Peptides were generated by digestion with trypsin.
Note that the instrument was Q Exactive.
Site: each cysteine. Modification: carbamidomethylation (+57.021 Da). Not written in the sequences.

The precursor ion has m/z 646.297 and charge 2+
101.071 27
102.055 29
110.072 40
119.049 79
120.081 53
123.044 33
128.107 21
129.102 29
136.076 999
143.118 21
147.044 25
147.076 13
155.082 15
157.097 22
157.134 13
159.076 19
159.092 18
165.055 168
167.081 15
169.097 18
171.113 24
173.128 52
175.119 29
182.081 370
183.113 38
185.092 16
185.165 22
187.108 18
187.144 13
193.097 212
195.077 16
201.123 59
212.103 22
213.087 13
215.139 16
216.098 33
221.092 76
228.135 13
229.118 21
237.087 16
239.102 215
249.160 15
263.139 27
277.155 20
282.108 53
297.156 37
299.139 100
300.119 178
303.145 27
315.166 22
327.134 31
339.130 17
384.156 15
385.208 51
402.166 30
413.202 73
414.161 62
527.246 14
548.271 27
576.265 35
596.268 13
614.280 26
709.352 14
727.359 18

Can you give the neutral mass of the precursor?
1290.579 Da [(m/z − 1.00728) × 2].

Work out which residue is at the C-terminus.
Tyrosine, i.e. Y.

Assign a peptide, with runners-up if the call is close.
VTNPSDIYYGY (0.99)

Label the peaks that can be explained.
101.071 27 unknown
102.055 29 unknown
110.072 40 unknown
119.049 79 unknown
120.081 53 unknown
123.044 33 unknown
128.107 21 unknown
129.102 29 unknown
136.076 999 imm Y
143.118 21 unknown
147.044 25 unknown
147.076 13 unknown
155.082 15 unknown
157.097 22 internal PS-CO
157.134 13 unknown
159.076 19 unknown
159.092 18 unknown
165.055 168 unknown
167.081 15 internal PS-H2O
169.097 18 unknown
171.113 24 unknown
173.128 52 a2
175.119 29 unknown
182.081 370 y1
183.113 38 b2-H2O
185.092 16 internal PS
185.165 22 unknown
187.108 18 unknown
187.144 13 unknown
193.097 212 unknown
195.077 16 unknown
201.123 59 b2
212.103 22 internal NP
213.087 13 unknown
215.139 16 unknown
216.098 33 internal TN
221.092 76 y2-H2O
228.135 13 unknown
229.118 21 internal DI
237.087 16 unknown
239.102 215 y2
249.160 15 internal IY-CO
263.139 27 unknown
277.155 20 internal IY
282.108 53 internal PSD-H2O
297.156 37 b3-H2O
299.139 100 internal YY-CO
300.119 178 internal PSD
303.145 27 unknown
315.166 22 b3
327.134 31 internal YY
339.130 17 unknown
384.156 15 y3-H2O
385.208 51 unknown
402.166 30 y3
413.202 73 internal PSDI
414.161 62 internal NPSD
527.246 14 unknown
548.271 27 unknown
576.265 35 internal PSDIY
596.268 13 b6-H2O
614.280 26 b6
709.352 14 b7-H2O
727.359 18 b7

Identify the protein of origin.
DUF3252 domain-containing protein (Synpcc7942_2257, Q31KY2), residues 10 to 20 (not unique: other genes encoding it, 1).

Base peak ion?
That's imm Y at m/z 136.076, in other words the immonium ion of tyrosine.

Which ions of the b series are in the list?
b2, b3, b6 and b7.